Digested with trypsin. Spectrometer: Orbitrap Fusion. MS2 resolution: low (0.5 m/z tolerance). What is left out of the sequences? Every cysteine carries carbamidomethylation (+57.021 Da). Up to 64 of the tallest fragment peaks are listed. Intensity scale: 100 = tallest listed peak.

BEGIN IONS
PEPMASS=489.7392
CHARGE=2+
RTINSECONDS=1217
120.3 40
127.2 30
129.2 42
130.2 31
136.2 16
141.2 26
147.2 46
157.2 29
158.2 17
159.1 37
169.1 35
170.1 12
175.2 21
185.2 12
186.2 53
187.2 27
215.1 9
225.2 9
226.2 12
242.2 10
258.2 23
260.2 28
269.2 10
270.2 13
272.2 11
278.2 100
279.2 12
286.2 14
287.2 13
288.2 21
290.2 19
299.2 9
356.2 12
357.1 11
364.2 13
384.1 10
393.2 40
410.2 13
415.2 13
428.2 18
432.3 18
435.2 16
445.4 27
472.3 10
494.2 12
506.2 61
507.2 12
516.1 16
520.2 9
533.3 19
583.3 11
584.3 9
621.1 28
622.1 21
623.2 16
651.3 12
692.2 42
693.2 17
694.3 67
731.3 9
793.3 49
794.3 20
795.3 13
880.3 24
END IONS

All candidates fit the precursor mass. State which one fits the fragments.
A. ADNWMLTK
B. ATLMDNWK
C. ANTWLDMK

C = ANTWLDMK. For the b and y ions, the match counts are 3 for A, 3 for B and 8 for C.

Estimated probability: 99%
What each peak is:
129.2,y1-H2O+
147.2,y1+
159.1,immonium W
169.1,b2-NH3+
186.2,b2+
260.2,y2-H2O+
269.2,b3-H2O+
270.2,b3-NH3+
278.2,y2+
393.2,y3+
506.2,y4+
507.2,y4+ iso1
692.2,y5+
693.2,y5+ iso1
793.3,y6+
794.3,y6+ iso1